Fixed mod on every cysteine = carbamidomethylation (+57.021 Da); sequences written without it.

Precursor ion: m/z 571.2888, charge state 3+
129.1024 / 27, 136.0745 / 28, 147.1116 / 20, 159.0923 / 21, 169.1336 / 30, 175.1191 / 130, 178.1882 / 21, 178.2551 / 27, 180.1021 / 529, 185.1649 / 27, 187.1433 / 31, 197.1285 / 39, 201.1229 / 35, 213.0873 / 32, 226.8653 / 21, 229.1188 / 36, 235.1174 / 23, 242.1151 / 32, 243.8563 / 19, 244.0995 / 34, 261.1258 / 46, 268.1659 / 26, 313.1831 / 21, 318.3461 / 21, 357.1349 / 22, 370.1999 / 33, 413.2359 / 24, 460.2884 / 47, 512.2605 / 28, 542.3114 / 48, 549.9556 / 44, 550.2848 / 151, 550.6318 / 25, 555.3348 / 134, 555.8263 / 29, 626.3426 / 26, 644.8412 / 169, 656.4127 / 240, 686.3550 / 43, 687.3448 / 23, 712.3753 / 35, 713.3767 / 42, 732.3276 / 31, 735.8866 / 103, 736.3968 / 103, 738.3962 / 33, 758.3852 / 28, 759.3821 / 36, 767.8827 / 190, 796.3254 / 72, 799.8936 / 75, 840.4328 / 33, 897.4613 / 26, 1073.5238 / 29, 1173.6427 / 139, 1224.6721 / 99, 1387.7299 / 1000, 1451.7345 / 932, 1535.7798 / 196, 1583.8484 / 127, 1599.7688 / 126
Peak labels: 136.0745 (immonium Y) | 175.1191 (y(1)) | 197.1285 (b(2)-CH4SO) | 261.1258 (b(2)) | 460.2884 (y(4)) | 549.9556 (precursor-CH4SO^3+) | 644.8412 (y(11)^2+) | 656.4127 (y(6)) | 799.8936 (y(13)^2+) | 1173.6427 (y(10)) | 1224.6721 (y(11)-CH4SO) | 1387.7299 (y(12)-CH4SO) | 1451.7345 (y(12))
Candidate: LM[Oxidation]YDVM[Oxidation]RDPVTIAR [very strong]
Chemical formula: C73H122N20O23S2
Precursor mass error: +0.7 ppm
Explained intensity: 51%
Protein's organism: Trichoplusia ni
Neutral mass: 1710.845 Da
Order taken from the database: V5-D8, P9-V10, T11-A13

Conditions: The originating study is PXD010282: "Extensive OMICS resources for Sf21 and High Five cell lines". The study's record names Spodoptera frugiperda and Trichoplusia ni. Sample conditions: strain: High Five; material: cells; extract: tryptic peptides, high pH reversed-phase prefractionated; method: MaxQuant Andromeda peak list, HCD FTMS. Cleaved with trypsin. The software merged each recognised isotope cluster into one peak at charge 1.